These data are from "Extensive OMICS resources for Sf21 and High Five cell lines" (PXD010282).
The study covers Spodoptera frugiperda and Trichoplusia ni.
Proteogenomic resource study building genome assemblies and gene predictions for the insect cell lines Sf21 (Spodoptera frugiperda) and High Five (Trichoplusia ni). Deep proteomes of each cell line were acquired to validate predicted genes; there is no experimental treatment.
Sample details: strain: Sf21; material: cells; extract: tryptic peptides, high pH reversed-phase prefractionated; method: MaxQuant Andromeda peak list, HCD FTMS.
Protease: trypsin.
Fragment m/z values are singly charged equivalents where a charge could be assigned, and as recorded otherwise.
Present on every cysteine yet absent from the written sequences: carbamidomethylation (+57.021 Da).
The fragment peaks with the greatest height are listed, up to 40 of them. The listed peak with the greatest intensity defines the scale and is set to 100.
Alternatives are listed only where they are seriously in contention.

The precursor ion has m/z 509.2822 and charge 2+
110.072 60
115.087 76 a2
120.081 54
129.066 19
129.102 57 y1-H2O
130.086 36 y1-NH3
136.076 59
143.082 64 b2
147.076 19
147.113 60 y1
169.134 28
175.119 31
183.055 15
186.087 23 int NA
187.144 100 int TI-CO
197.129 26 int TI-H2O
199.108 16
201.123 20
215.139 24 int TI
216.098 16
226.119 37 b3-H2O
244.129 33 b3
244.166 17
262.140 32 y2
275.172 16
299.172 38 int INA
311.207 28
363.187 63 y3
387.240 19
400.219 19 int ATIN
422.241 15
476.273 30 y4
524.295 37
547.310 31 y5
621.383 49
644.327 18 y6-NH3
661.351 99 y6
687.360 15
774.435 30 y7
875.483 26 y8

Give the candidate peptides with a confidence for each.
* AATINALTDK (confidence 99%)

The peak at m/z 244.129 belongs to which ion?
m/z 244.129 is labelled b3, which refers to the first 3 residues (AAT), charge 1+.